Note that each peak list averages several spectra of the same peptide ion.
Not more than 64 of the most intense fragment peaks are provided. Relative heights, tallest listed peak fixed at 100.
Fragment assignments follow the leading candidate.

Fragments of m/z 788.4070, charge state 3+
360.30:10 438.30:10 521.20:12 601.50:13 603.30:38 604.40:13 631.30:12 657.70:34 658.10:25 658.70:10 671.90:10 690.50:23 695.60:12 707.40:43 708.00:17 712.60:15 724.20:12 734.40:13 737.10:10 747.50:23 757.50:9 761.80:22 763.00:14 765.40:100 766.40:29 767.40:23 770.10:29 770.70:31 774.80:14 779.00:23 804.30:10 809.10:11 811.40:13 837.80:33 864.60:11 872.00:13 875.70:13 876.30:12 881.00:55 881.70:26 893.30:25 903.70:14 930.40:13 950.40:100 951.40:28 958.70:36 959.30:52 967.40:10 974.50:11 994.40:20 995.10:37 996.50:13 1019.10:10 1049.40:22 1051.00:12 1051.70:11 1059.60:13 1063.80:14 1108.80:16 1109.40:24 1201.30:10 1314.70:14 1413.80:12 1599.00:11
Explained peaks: 950.40 = y8, 765.40 = y6, 881.00 = y17(2+), 959.30 = y19(2+), 707.40 = b15(2+), 603.30 = b6, 657.70 = b14(2+), 837.80 = y16(2+), 766.40 = y6 M+1, 951.40 = y8 M+1, 893.30 = y7, 1109.40 = b22(2+), 690.50 = b7, 747.50 = b8, 1049.40 = y9, 994.40 = y20(2+), 1314.70 = b14, 601.50 = b13(2+), 604.40 = b6 M+1, 1059.60 = b21(2+), 930.40 = y18(2+), 1413.80 = b15, 695.60 = y12(2+), 521.20 = y4, 631.30 = y11(2+), 876.30 = y7-NH3, 1599.00 = b17, 809.10 = y15(2+), 974.50 = b11, 804.30 = b9
Proposed sequence: DFLAGVSGGVAQVLVGQPFDC(+57.02)VK [99%]
Intensity explained: 60% | Bonds covered: 17 of 22

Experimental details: Sample source (organism): Schizosaccharomyces pombe. The technique used to fragment the peptides was CID. Fragments were measured at unit resolution, so match them within 0.5 m/z.